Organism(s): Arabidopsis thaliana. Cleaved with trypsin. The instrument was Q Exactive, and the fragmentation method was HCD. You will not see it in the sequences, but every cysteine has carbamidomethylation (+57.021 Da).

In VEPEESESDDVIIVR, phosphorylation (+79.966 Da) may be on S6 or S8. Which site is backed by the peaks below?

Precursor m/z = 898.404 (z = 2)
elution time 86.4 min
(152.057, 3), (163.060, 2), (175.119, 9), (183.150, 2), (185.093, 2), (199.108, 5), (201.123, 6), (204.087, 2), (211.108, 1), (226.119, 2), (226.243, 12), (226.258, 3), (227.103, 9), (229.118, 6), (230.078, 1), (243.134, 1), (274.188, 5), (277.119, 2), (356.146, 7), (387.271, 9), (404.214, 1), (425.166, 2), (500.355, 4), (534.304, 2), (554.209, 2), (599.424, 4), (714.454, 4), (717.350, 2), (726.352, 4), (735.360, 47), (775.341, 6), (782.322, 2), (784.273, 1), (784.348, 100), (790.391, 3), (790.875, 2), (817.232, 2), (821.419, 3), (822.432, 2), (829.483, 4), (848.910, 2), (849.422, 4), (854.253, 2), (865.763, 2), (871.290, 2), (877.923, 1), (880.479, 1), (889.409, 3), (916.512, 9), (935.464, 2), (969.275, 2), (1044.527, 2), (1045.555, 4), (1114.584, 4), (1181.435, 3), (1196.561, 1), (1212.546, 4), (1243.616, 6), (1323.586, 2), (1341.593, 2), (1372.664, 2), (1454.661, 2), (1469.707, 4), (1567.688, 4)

It is S6, and not S8, that fits y8 at 916.512 and y9 at 1045.555. Localized to S6: VEPEES[+79.9663]ESDDVIIVR.

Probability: 99%
Assignments: 175.119 [y1] | 274.188 [y2] | 387.271 [y3] | 500.355 [y4] | 599.424 [y5] | 714.454 [y6] | 829.483 [y7] | 916.512 [y8] | 1045.555 [y9] | 1212.546 [y10] | 1341.593 [y11] | 1567.688 [y13] | 784.348 [y13^2] | 229.118 [b2] | 1114.584 [y10-H3PO4] | 1243.616 [y11-H3PO4] | 1323.586 [y11-H2O] | 1372.664 [y12-H3PO4] | 1469.707 [y13-H3PO4] | 735.360 [y13-H3PO4^2] | 775.341 [y13-H2O^2] | 211.108 [b2-H2O] | 782.322 [b7-H3PO4] | 201.123 [a2] | 849.422 [parent-H3PO4^2] | 199.108 [internal-EP-CO] | 227.103 [internal-EP] | 356.146 [internal-EPE]